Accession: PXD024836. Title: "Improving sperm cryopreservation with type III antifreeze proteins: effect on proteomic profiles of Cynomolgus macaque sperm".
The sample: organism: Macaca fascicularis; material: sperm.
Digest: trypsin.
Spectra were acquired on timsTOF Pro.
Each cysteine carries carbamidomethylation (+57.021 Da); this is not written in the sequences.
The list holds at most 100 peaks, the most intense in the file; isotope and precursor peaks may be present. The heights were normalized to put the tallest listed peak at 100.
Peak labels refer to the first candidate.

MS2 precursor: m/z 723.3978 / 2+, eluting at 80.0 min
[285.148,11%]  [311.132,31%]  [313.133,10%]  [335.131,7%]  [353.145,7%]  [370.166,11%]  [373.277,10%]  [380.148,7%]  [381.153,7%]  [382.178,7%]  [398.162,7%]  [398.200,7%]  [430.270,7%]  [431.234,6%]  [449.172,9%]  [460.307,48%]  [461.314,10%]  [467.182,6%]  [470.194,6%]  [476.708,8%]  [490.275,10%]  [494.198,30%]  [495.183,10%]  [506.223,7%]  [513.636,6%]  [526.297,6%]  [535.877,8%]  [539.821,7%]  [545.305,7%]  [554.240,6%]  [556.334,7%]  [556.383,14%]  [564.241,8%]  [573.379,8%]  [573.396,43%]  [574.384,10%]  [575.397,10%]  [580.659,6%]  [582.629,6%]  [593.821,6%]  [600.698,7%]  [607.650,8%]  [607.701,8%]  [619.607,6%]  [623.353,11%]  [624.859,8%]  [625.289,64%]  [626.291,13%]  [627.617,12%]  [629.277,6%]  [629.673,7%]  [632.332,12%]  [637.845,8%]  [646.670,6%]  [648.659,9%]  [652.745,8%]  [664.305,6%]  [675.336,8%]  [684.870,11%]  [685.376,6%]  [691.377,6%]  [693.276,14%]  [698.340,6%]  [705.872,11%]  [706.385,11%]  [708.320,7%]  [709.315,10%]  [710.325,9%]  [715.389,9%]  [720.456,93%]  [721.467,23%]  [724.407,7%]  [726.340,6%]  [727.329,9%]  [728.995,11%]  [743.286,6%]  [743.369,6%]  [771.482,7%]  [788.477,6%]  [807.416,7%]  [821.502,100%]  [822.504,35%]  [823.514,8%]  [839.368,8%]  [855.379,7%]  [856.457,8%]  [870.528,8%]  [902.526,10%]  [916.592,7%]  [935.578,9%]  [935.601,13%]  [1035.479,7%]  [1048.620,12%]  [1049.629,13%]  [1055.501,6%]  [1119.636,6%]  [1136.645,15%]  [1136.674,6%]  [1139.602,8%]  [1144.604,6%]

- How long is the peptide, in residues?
  Its length is 13 residues.

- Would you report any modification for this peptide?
  Yes. To be listed: cyclisation to pyroglutamate on the N-terminus.

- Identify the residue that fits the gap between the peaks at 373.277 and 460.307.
  The step is 87.030; serine (S) has residue mass 87.032 and matches it.

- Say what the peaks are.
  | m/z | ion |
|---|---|
| 373.277 | y3 +ILK |
| 460.307 | y4 +S |
| 573.396 | y5 +L |
| 720.456 | y6 +F |
| 821.502 | y7 +T |
| 1048.620 | y9 +NL |
| 311.132 | b3 +[Gln->pyro-Glu]-QAQ |
| 398.162 | b4 +S |
| 625.289 | b6 +NL |
| 726.340 | b7 +T |
| 916.592 | y8-H2O |
| 623.353 | y11-H2O++ |
| 380.148 | b4-H2O |
| 494.198 | b5-H2O |
| 495.183 | b5-NH3 |
| 708.320 | b7-H2O |
| 709.315 | b7-NH3 |
| 855.379 | b8-H2O |
| 1055.501 | b10-H2O |
| 370.166 | a4 |
| 698.340 | a7 |
| 461.314 | y4 M+1 |
| 626.291 | b6 M+1 |
| 822.504 | y7 M+1 |
| 823.514 | y7 M+2 |
| 1049.629 | y9 M+1 |

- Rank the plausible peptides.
  [Gln->pyro-Glu]-QAQSNLTFLSILK - almost certain

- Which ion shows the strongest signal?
  What appears at m/z 821.502 is y7, namely the last 7 residues (TFLSILK), charge 1+.

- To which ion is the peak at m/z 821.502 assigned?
  m/z 821.502 is identified as y7, representing the last 7 residues (TFLSILK), charge 1+.

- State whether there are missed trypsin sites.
  No, none.